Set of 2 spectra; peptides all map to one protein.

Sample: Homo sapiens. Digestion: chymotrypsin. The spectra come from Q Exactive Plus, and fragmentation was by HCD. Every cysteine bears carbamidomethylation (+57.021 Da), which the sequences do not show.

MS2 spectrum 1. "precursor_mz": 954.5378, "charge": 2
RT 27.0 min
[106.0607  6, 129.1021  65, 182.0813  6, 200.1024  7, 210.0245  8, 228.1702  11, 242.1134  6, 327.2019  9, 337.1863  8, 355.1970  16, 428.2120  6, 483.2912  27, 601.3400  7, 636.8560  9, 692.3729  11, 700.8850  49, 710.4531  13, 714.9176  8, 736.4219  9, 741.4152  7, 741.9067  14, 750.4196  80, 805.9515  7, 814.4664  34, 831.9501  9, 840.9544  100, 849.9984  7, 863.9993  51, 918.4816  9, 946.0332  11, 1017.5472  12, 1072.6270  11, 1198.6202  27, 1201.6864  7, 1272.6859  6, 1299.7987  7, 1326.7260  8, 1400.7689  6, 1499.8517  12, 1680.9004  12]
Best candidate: VKPGSIKPHQKVEAQVY [99%]
Explained peaks:
y1 182.08
AQ internal 200.10
b2 228.17
PGS internal 242.11
PGSI internal 355.20
VEAQ internal 428.21
PGSIK internal 483.29
b7 710.45
b13 2+ 714.92
b15-NH3 2+ 805.95
b15 2+ 814.47
y15-H2O 2+ 831.95
y15 2+ 840.95
b16 2+ 864.00
parent-NH3 2+ 946.03
b10 1072.63
y10 1198.62
b12 1299.80
y11 1326.73
b14 1499.85
y15 1680.90

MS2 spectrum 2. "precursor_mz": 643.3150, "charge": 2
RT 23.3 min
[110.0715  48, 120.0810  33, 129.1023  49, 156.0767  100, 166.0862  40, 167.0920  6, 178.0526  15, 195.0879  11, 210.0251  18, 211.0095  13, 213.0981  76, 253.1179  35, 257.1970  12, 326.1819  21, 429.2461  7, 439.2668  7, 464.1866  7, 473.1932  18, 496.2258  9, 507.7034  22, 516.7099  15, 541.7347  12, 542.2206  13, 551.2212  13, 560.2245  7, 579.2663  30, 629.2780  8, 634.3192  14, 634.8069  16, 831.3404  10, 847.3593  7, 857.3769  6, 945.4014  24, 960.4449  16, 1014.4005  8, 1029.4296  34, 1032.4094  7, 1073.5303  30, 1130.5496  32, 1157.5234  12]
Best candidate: KKGDECELLGH [99%]
Explained peaks:
immonium H 110.07
y1 156.08
y2-H2O 195.09
y2 213.10
b2 257.20
y3 326.18
b4 429.25
y4 439.27
y10 2+ 579.27
b7 847.36
y7 857.38
b8 960.44
y9 1029.43
b9 1073.53
b10 1130.55
y10 1157.52

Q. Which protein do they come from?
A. Elongation factor Tu, mitochondrial (TUFM, P49411).

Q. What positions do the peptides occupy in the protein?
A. KKGDECELLGH (288-298), VKPGSIKPHQKVEAQVY (344-360).

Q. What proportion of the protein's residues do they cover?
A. covered=28; length=455 residues; coverage=6%